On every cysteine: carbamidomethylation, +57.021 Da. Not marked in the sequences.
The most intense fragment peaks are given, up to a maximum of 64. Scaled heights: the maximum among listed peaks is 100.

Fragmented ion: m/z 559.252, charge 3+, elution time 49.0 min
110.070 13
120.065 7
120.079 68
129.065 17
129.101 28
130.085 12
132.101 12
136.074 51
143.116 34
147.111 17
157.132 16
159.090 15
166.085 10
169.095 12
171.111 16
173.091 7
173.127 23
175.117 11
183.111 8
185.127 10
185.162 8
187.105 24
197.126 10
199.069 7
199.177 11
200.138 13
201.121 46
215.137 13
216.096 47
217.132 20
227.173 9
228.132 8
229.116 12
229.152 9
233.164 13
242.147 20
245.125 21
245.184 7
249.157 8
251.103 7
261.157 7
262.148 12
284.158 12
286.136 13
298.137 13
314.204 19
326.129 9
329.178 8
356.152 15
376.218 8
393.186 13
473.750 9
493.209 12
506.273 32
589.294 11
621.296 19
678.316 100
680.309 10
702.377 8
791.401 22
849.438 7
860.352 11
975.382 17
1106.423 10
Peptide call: TNLAGLMDGYFHHEA
Assignment confidence: fairly high
Other contenders: none
Mods: none
Elemental formula: C74H106N20O23S
Theoretical neutral mass: 1674.7460 Da
Backbone bonds with an ion: 7 of 14
Measured neutral mass: 1674.734 Da
Cleavage: one end was not made by the enzyme
Order not shown by the fragments: T1-N2, A4-L6, G9-F11, H13-A15
Interpreted peaks:
imm F 120.079
imm Y 136.074
b2 216.096
int LAG 242.147
y8 975.382
y3 356.152
imm H 110.070
y4 493.209
y7 860.352
y9 1106.423
b3 329.178
b2-NH3 199.069

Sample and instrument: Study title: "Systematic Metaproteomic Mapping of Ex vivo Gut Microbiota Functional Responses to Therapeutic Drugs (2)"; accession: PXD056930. Recorded for this sample: organism: human gut metagenome; material: feces (ex vivo cultured gut microbiota). Proteins were cut into peptides with trypsin. Measured on Orbitrap Exploris 480 (HCD).